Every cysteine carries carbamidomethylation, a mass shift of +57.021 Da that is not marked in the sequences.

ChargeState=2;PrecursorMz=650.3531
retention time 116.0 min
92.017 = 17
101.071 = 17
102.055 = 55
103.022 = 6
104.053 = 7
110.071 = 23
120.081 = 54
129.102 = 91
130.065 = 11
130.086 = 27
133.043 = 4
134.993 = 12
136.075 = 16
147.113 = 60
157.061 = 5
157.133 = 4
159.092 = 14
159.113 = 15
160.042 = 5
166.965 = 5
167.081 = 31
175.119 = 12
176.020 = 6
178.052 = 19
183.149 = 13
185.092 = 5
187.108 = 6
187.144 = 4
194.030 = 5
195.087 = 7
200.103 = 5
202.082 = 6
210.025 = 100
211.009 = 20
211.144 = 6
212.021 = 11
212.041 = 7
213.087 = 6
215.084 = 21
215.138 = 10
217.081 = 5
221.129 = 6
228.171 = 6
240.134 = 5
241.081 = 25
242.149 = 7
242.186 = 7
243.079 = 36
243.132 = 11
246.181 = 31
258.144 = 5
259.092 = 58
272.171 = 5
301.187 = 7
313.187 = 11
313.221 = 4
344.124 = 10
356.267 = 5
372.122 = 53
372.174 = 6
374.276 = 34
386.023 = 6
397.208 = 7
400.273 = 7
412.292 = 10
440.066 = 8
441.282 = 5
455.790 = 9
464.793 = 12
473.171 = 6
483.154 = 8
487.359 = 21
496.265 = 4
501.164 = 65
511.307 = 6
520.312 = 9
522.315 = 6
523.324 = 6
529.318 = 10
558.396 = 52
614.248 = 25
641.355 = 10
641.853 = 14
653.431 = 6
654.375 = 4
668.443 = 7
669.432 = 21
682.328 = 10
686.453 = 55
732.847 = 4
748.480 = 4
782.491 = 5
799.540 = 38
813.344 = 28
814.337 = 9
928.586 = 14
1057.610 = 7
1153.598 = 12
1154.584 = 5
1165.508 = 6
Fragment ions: y(1) +K at 147.11, y(2) +V at 246.18, y(3) +K at 374.28, y(4) +L at 487.36, y(5) +A at 558.40, y(6) +Q at 686.45, y(7) +L at 799.54, y(7)(2+) at 400.27, y(8) +E at 928.59, y(8)(2+) at 464.79, y(9)(2+) +E at 529.32, b(2) +(-17.03)-QM at 243.08, b(3) +E at 372.12, b(4) +E at 501.16, b(5) +L at 614.25, b(7) +QA at 813.34, b(10) +LKV at 1153.60, y(1)-H2O at 129.10, y(1)-NH3 at 130.09, y(2)-H2O at 228.17, y(3)-H2O at 356.27, y(6)-NH3 at 669.43, y(8)-H2O(2+) at 455.79, y(9)-H2O(2+) at 520.31, b(4)-H2O at 483.15, a(2) at 215.08, a(3) at 344.12, a(4) at 473.17, int(QA) at 200.10, int(EL-CO) at 215.14, int(EE-H2O) at 241.08, int(LQ) at 242.15, int(LK) at 242.19, int(EL) at 243.13, int(EE) at 259.09, int(LQA) at 313.19, int(ALK) at 313.22, int(EEL) at 372.17, int(ALKV) at 412.29, int(QALK) at 441.28, imm Q at 101.07, imm E at 102.06, imm M at 104.05
Proposed sequence: (-17.03)-QMEELQALKVK, probability 0.99
Elemental formula: C57H98N14O18S | Monoisotopic mass: 1298.6904 Da | Error: +0.9 ppm | Matched intensity: 62% | Bonds covered: 9 of 10

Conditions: The study's record names Homo sapiens and Mus musculus. Protein digestion was performed with trypsin. Data were collected on Q Exactive.